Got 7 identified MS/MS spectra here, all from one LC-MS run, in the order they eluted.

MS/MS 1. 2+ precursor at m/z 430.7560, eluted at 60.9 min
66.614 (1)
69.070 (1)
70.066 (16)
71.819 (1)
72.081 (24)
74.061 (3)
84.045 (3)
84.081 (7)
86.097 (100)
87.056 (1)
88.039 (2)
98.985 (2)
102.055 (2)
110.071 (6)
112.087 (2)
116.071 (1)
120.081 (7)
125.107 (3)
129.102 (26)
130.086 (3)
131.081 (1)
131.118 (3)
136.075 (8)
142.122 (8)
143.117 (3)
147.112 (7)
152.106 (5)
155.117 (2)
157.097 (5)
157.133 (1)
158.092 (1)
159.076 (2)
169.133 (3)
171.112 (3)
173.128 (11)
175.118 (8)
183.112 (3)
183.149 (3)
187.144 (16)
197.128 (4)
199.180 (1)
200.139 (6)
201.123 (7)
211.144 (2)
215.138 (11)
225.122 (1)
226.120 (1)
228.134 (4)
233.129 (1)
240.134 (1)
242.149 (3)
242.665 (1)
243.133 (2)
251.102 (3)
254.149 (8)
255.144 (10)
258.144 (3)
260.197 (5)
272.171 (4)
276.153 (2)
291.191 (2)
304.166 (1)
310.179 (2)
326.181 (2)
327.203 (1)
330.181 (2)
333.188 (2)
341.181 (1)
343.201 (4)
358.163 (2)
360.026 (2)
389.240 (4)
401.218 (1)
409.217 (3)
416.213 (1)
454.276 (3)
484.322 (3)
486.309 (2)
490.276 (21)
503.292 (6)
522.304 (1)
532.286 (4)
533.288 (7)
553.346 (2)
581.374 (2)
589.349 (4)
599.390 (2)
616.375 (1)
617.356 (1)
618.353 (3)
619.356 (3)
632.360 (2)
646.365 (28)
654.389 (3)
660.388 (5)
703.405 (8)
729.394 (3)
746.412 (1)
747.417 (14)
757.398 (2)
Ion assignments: 147.112 -> y1 +K, 276.153 -> y2 +E, 389.240 -> y3 +L, 589.349 -> y5 +SI, 660.388 -> y6 +A, 747.417 -> y7 +S, 201.123 -> b2 +LS, 129.102 -> y1-H2O, 130.086 -> y1-NH3, 258.144 -> y2-H2O, 242.665 -> y4-H2O²⁺, 183.112 -> b2-H2O, 254.149 -> b3-H2O, 341.181 -> b4-H2O, 173.128 -> a2, 84.045 -> immonium E-H2O, 84.081 -> immonium K-NH3, 86.097 -> immonium L/I, 102.055 -> immonium E
Putative peptide: LSASILEK - 0.90; alternatively LTGVFAPR - 0.05
Chemical formula: C38H69N9O13
Theoretical neutral mass: 859.5015 Da
Bond coverage: 6 of 7
Protein: EEF1A lysine methyltransferase 2 (Eef1akmt2, Q9D853)
Stretches of unproven order: S4-I5

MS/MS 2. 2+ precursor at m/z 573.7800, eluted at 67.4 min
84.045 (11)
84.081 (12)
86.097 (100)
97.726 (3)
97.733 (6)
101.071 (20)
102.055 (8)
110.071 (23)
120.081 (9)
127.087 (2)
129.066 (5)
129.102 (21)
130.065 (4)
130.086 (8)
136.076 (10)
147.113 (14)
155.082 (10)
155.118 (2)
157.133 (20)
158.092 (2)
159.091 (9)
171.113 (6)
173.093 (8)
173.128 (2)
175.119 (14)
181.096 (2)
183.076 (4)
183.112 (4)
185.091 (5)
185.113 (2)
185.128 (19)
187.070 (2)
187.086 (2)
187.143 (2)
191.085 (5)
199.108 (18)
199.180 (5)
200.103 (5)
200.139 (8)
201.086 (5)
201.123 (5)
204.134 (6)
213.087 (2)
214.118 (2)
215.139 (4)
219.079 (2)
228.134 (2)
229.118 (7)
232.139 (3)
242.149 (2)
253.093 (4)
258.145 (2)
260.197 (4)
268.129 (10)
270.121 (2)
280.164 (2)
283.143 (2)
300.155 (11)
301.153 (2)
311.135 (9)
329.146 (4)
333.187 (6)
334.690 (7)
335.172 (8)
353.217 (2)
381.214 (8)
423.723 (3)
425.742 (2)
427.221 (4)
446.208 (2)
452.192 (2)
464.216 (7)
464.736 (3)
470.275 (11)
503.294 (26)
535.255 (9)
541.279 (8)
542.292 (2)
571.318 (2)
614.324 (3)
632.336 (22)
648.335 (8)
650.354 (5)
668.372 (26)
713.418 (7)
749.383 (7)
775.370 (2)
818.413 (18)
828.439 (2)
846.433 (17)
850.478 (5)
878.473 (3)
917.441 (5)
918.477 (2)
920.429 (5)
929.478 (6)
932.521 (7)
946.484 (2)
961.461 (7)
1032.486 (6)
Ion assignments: 175.119 -> y1 +R, 232.139 -> y2 +G, 333.187 -> y3 +T, 503.294 -> y5 +GL, 632.336 -> y6 +E, 818.413 -> y7 +W, 946.484 -> y8 +Q, 201.086 -> b2 +EA, 329.146 -> b3 +Q, 158.092 -> y1-NH3, 614.324 -> y6-H2O, 464.736 -> y8-H2O²⁺, 183.076 -> b2-H2O, 311.135 -> b3-H2O, 102.055 -> a1, 173.093 -> a2, 301.153 -> a3, 300.155 -> int EGL, 84.045 -> immonium E-H2O, 86.097 -> immonium L/I, 101.071 -> immonium Q, 159.091 -> immonium W
Putative peptide: EAQWEGLTGR - 0.99
Chemical formula: C49H75N15O17
Theoretical neutral mass: 1145.5465 Da
Bond coverage: 7 of 9
Protein: Glutamate receptor ionotropic, kainate 3 (Grik3, B1AS29)
Stretches of unproven order: E1-A2, G6-L7

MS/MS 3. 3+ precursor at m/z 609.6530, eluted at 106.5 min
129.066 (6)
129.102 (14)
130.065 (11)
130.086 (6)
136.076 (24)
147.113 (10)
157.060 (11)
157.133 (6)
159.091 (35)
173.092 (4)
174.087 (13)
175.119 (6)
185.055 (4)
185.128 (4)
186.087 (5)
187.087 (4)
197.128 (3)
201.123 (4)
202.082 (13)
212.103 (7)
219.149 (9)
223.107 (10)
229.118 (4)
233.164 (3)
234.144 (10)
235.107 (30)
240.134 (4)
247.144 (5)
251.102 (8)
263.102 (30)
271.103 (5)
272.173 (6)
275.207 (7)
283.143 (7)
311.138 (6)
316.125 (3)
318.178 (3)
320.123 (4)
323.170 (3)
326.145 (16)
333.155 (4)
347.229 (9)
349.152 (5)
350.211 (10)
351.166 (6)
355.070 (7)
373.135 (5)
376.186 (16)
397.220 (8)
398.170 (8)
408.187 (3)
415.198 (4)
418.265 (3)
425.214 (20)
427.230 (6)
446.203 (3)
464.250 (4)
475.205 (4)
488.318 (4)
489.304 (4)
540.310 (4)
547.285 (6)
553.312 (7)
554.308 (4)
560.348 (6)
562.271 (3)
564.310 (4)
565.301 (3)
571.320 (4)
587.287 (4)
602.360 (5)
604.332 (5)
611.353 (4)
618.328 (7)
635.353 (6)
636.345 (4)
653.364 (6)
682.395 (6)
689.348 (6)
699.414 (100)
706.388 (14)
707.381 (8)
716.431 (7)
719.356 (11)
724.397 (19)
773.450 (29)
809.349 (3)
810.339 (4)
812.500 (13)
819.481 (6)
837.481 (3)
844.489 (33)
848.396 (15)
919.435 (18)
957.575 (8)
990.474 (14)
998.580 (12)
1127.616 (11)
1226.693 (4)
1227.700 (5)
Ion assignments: 147.113 -> y1 +K, 234.144 -> y2 +S, 347.229 -> y3 +L, 604.332 -> y5 +EQ, 719.356 -> y6 +D, 848.396 -> y7 +E, 919.435 -> y8 +A, 990.474 -> y9 +A, 653.364 -> b7, 724.397 -> b8 +A, 837.481 -> b9 +L, 129.102 -> y1-H2O, 130.086 -> y1-NH3, 351.166 -> b4-NH3, 464.250 -> b5-NH3, 564.310 -> b6-H2O, 565.301 -> b6-NH3, 635.353 -> b7-H2O, 706.388 -> b8-H2O
Putative peptide: QPAALTAALAAEDEQLSK - 0.99
Chemical formula: C78H131N21O29
Theoretical neutral mass: 1825.9422 Da
Bond coverage: 10 of 17
Stretches of unproven order: Q1-A7, E14-Q15

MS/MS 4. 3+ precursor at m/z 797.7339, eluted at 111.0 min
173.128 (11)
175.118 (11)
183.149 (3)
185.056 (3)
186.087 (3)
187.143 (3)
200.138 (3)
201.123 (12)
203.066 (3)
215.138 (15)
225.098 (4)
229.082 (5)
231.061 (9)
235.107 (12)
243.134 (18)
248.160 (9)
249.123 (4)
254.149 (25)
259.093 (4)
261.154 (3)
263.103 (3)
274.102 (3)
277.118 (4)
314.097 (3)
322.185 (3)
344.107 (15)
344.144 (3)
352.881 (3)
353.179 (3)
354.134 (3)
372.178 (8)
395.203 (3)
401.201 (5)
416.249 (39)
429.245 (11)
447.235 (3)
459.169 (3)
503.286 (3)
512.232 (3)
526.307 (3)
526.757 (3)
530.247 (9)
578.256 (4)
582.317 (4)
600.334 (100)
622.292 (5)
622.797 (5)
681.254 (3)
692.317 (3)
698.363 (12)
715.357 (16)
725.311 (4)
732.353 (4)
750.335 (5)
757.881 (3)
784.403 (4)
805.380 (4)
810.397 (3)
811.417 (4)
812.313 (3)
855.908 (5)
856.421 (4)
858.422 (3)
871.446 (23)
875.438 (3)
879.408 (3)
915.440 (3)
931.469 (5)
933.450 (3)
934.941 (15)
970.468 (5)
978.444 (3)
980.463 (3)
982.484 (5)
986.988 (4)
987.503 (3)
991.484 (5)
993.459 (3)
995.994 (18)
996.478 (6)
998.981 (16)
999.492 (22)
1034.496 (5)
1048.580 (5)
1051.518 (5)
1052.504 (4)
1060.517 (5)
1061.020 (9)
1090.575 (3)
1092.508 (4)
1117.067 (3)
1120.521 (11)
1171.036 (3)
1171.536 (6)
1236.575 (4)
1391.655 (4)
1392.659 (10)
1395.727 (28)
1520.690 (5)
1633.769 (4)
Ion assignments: 248.160 -> y2 +TK, 416.249 -> y4 +PA, 503.286 -> y5 +S, 600.334 -> y6 +P, 715.357 -> y7 +D, 871.446 -> y9 +GV, 999.492 -> y10 +Q, 1395.727 -> y13 +PWL, 698.363 -> y13²⁺, 810.397 -> y15²⁺ +SH, 931.469 -> y17²⁺ +IE, 995.994 -> y18²⁺ +E, 1060.517 -> y19²⁺ +E, 1117.067 -> y20²⁺ +L, 401.201 -> b4, 530.247 -> b5 +E, 996.478 -> b9, 1392.659 -> b12 +PWL, 582.317 -> y6-H2O, 982.484 -> y10-NH3, 757.881 -> y14-H2O²⁺, 986.988 -> y18-H2O²⁺, 987.503 -> y18-NH3²⁺, 1051.518 -> y19-H2O²⁺, 254.149 -> b3-H2O, 512.232 -> b5-H2O, 978.444 -> b9-H2O, 173.128 -> int SL-CO, 186.087 -> int QG, 201.123 -> int SL, 215.138 -> int LE-CO, 225.098 -> int SH, 243.134 -> int LE, 259.093 -> int EE, 353.179 -> int PSPA, 372.178 -> int LEE, 1061.020 -> y19²⁺ M+1
Putative peptide: ASLEEIESHPWLQGVDPSPATK - 0.99
Chemical formula: C106H163N27O36
Theoretical neutral mass: 2390.1754 Da
Bond coverage: 13 of 21
Protein: SNF-related serine/threonine-protein kinase (Snrk, Q8VDU5)
Stretches of unproven order: A1-S2, I6-E7, S8-H9, P10-L12, G14-V15, P19-A20, T21-K22

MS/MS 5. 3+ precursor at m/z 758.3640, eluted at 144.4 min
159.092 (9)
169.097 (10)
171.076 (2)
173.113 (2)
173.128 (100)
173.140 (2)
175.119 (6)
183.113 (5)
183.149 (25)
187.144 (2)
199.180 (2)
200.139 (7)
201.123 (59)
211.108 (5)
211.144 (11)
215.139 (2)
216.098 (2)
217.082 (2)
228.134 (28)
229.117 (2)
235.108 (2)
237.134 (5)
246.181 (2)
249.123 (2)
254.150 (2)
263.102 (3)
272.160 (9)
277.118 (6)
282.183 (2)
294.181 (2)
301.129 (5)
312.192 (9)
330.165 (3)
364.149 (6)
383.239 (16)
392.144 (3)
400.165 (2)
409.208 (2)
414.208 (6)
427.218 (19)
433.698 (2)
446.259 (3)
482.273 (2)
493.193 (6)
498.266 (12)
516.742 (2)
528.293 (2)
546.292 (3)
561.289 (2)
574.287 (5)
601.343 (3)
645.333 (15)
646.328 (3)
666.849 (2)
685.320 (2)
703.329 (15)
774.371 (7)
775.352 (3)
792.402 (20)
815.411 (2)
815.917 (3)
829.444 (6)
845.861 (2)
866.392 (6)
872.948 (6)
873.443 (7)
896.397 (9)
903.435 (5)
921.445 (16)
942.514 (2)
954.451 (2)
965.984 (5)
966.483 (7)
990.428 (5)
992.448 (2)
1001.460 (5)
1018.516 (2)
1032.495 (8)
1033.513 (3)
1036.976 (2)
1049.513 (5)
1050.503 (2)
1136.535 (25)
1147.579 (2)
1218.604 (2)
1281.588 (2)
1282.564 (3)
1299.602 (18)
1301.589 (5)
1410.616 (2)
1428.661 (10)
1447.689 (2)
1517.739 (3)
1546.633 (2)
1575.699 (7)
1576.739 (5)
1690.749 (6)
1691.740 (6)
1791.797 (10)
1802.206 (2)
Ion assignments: 246.181 -> y2 +VK, 383.239 -> y3 +H, 498.266 -> y4 +D, 645.333 -> y5 +F, 792.402 -> y6 +F, 921.445 -> y7 +E, 1049.513 -> y8 +Q, 1136.535 -> y9 +S, 1299.602 -> y10 +Y, 1428.661 -> y11 +E, 1575.699 -> y12 +F, 1690.749 -> y13 +D, 845.861 -> y13²⁺, 1791.797 -> y14 +T, 896.397 -> y14²⁺, 1001.460 -> y16²⁺ +PI, 1036.976 -> y17²⁺ +A, 201.123 -> b2 +SI, 272.160 -> b3 +A, 903.435 -> y7-H2O, 516.742 -> y8-NH3²⁺, 1281.588 -> y10-H2O, 1282.564 -> y10-NH3, 1410.616 -> y11-H2O, 992.448 -> y16-H2O²⁺, 183.113 -> b2-H2O, 254.150 -> b3-H2O, 173.128 -> a2, 169.097 -> int AP, 183.149 -> int PI-CO, 187.144 -> int IT-CO, 211.144 -> int PI, 215.139 -> int IT, 216.098 -> int SQ, 217.082 -> int TD, 235.108 -> int DF-CO, 237.134 -> int HV, 249.123 -> int FE-CO, 263.102 -> int DF, 277.118 -> int FE, 282.183 -> int IAP, 294.181 -> int PIT-H2O, 312.192 -> int PIT, 330.165 -> int ITD, 364.149 -> int TDF, 392.144 -> int DFE, 427.218 -> int PITD, 493.193 -> int TDFE, 574.287 -> int PITDF, 703.329 -> int PITDFE, 1691.740 -> y13 M+1
Putative peptide: SIAPITDFEYSQEFFDHVK - 0.99
Chemical formula: C106H149N23O33
Theoretical neutral mass: 2272.0688 Da
Bond coverage: 15 of 18
Protein: Guanine nucleotide-binding protein G(olf) subunit alpha (Gnal, Q8CGK7)
Stretches of unproven order: S1-I2, P4-I5, V18-K19

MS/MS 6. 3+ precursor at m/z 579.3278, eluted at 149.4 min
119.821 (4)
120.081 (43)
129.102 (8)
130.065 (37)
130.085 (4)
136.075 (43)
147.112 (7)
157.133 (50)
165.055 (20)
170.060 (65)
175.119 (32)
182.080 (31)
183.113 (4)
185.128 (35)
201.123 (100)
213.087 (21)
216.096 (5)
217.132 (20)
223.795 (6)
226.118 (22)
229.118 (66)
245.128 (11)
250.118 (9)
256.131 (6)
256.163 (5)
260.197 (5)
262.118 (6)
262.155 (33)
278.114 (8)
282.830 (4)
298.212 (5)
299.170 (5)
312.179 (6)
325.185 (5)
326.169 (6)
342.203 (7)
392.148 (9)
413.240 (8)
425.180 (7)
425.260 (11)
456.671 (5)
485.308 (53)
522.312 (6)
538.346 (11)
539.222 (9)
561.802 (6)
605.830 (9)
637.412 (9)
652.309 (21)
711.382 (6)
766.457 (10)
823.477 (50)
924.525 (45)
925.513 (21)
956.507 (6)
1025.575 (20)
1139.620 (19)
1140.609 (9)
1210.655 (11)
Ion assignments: 175.119 -> y1 +R, 312.179 -> y2 +H, 425.260 -> y3 +L, 538.346 -> y4 +L, 637.412 -> y5 +V, 766.457 -> y6 +E, 823.477 -> y7 +G, 924.525 -> y8 +T, 1025.575 -> y9 +T, 1139.620 -> y10 +N, 1210.655 -> y11 +A, 605.830 -> y11²⁺, 229.118 -> b2 +DL, 342.203 -> b3 +I, 413.240 -> b4 +A, 561.802 -> y10-NH3²⁺, 201.123 -> a2, 298.212 -> int LIA, 299.170 -> int LAN
Putative peptide: DLIALANTTGEVLLHR - 0.99
Chemical formula: C76H130N22O24
Theoretical neutral mass: 1734.9628 Da
Bond coverage: 14 of 15
Protein: Anaphase-promoting complex subunit 4 (Anapc4, Q91W96)
Stretches of unproven order: D1-L2

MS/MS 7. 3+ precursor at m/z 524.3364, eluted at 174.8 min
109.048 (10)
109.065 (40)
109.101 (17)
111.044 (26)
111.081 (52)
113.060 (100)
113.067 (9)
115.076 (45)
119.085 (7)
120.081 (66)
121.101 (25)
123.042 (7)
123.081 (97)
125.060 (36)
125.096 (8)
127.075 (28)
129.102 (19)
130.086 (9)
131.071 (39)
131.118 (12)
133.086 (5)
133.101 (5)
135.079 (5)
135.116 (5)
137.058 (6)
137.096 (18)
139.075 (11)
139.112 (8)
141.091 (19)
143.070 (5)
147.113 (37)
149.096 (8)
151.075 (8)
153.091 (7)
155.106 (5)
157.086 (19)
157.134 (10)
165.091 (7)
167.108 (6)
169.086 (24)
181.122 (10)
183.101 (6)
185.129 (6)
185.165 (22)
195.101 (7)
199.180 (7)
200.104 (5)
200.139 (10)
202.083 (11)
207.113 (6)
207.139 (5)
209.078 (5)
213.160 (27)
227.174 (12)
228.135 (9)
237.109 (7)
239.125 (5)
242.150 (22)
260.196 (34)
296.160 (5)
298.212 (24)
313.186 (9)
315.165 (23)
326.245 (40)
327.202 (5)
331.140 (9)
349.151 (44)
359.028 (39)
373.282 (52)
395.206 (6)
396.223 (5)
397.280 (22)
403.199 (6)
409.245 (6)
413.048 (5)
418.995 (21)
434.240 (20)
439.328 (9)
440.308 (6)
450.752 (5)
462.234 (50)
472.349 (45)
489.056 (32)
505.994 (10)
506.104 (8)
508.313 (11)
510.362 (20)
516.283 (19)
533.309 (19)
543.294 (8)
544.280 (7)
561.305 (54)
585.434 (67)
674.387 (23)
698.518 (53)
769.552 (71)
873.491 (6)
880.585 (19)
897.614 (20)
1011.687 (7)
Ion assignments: 147.113 -> y1 +K, 260.196 -> y2 +L, 373.282 -> y3 +L, 472.349 -> y4 +V, 585.434 -> y5 +L, 698.518 -> y6 +L, 769.552 -> y7 +A, 897.614 -> y8 +Q, 349.151 -> b3 +FSN, 462.234 -> b4 +L, 561.305 -> b5 +V, 674.387 -> b6 +L, 873.491 -> b8 +QA, 129.102 -> y1-H2O, 130.086 -> y1-NH3, 880.585 -> y8-NH3, 331.140 -> b3-H2O, 543.294 -> b5-H2O, 544.280 -> b5-NH3, 207.113 -> a2, 434.240 -> a4, 533.309 -> a5, 298.212 -> int ALL, 313.186 -> int LQA, 315.165 -> int SNL, 326.245 -> int LVL, 327.202 -> int NLV, 397.280 -> int ALLV, 439.328 -> int LLVL, 120.081 -> immonium F
Putative peptide: FSNLVLQALLVLLK - 0.99
Chemical formula: C76H131N17O18
Theoretical neutral mass: 1569.9858 Da
Bond coverage: 11 of 13
Protein: Vesicle-fusing ATPase (Nsf, P46460)
Stretches of unproven order: F1-N3

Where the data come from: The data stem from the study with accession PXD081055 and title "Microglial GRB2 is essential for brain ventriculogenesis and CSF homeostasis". The analysed material came from Mus musculus. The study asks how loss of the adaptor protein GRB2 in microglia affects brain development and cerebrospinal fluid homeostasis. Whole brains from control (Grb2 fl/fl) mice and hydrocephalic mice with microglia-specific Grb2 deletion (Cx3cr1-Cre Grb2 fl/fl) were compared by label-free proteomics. Sample conditions: material: whole brain; genotype: microglia-specific Grb2 knockout (Cx3cr1-Cre Grb2 fl/fl); health: hydrocephalus. Digested with trypsin. Mass spectrometer Q Exactive Plus, fragmentation HCD.